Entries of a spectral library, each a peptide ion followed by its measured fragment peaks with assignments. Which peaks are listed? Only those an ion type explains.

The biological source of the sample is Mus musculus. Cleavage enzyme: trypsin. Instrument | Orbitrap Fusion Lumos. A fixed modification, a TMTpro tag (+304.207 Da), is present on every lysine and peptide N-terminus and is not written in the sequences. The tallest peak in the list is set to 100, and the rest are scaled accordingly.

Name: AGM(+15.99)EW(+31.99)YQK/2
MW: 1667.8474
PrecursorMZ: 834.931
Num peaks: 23
305.214 70 whole tag
348.256 43 a1
376.251 77 b1
433.273 27 b2
451.319 100 y1
516.311 21 b3-CH4SO
561.368 10 y2-H2O
562.350 16 y2-NH3
579.378 43 y2
645.352 23 b4-CH4SO
709.351 9 b4
742.442 36 y3
826.417 8 prec-NH3(2+)
863.421 51 b5-CH4SO
927.416 16 b5
943.485 53 y4-NH3
960.512 32 y4
1026.485 33 b6-CH4SO
1089.547 22 y5
1154.543 47 b7-CH4SO
1218.539 11 b7
1229.608 62 y7-CH4SO
1293.604 11 y7
Estimated confidence: strong

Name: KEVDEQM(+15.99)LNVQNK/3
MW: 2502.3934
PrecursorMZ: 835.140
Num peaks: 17
228.135 12 internal-LN
305.214 75 whole tag
451.320 100 y1
565.363 88 y2
605.352 28 b5(2+)
676.395 48 y3-NH3
693.422 86 y3
792.489 46 y4
866.562 25 b2
889.503 15 y5-NH3
1080.655 92 b4
1309.755 23 a6
1337.753 78 b6
1420.794 69 b7-CH4SO
1484.795 51 b7
1647.921 23 b9-CH4SO
1711.915 14 b9
Estimated confidence: very strong

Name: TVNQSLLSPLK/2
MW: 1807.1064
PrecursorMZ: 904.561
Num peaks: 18
305.214 33 whole tag
406.262 53 b1
451.319 84 y1
487.320 6 b2-H2O
505.331 31 b2
619.372 22 b3
661.456 100 y3
719.436 9 a4
747.431 24 b4
748.489 45 y4
816.451 8 b5-H2O
834.463 34 b5
861.571 12 y5
929.537 21 b6-H2O
947.546 35 b6
1060.633 27 b7
1129.656 9 b8-H2O
1147.660 25 b8
Estimated confidence: very strong

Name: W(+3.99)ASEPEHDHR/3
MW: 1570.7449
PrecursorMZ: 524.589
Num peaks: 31
110.071 17 imm H
175.118 25 y1
199.107 8 internal-EP-CO
227.102 7 internal-EP
253.093 10 internal-HD
273.630 4 y4-H2O(2+)
294.166 6 y2-H2O
305.213 11 whole tag
312.177 100 y2
347.157 4 y5(2+)
427.205 11 y3
451.196 4 y7-H2O(2+)
479.188 15 internal-PEHD
495.288 30 b1
564.263 49 y4
566.324 26 b2
625.361 7 a3
635.345 16 b3-H2O
653.356 26 b3
675.295 5 y5-H2O
693.305 14 y5
754.405 14 a4
764.390 7 b4-H2O
772.352 5 y6-H2O
782.398 32 b4
790.358 72 y6
901.393 5 y7-H2O
1006.428 6 y8
1008.495 9 b6
1077.467 9 y9
1260.579 8 b8
Estimated confidence: strong

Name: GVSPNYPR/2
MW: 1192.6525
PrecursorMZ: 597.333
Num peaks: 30
112.086 8 imm R-NH3
136.075 40 imm Y
158.092 6 y1-NH3
175.117 31 y1
212.102 18 internal-PN
255.144 71 y2-NH3
272.171 50 y2
305.213 12 whole tag
362.234 21 b1
375.165 11 internal-PNY
418.207 17 y3-NH3
433.307 9 a2
435.233 16 y3
461.302 35 b2
462.197 7 internal-SPNY
520.340 5 a3
530.324 10 b3-H2O
532.250 13 y4-NH3
548.334 70 b3
549.278 4 y4
629.300 15 y5-NH3
646.329 26 y5
716.333 6 y6-NH3
731.435 7 a5
733.360 31 y6
759.429 100 b5
815.400 5 y7-NH3
832.427 11 y7
894.497 32 a6
922.490 49 b6
Estimated confidence: very strong